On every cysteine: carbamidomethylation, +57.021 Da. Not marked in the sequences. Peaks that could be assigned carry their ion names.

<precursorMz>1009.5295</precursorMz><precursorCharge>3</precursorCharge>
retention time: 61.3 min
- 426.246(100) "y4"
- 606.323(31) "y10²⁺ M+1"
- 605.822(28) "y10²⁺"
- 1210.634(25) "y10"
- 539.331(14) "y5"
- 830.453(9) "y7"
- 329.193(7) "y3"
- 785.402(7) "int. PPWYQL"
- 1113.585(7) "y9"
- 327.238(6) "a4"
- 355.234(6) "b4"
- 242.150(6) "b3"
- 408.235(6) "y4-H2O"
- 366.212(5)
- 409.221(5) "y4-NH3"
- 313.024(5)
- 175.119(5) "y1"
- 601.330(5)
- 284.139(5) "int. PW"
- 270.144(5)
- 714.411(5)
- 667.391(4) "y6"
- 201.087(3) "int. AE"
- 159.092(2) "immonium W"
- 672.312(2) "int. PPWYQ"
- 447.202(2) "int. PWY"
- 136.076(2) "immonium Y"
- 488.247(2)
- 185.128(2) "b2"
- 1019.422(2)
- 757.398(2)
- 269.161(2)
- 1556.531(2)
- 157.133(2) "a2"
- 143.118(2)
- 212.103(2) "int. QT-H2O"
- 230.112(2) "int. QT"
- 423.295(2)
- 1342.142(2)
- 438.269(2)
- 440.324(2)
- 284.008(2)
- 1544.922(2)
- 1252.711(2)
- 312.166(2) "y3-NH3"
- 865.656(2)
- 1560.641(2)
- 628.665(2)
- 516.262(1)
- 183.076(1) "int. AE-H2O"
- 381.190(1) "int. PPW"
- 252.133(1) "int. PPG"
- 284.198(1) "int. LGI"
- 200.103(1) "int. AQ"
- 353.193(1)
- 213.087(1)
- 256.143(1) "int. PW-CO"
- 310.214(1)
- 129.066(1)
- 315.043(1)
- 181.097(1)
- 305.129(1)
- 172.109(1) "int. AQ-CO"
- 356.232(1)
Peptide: ALGILTYLGQSAAEAQTQPPWYQLPPGR - 90%
Mass error: +0.2 ppm
Explained intensity: 82%
Bonds covered: 11 of 27
Source protein: Leukocyte receptor cluster member 1 (LENG1, Q96BZ8)
Order not fixed by the main ion series: A1-L2, L5-Q18, P20-W21, P26-G27

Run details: Material from Homo sapiens was analysed. Digested with trypsin. Acquired with HCD fragmentation.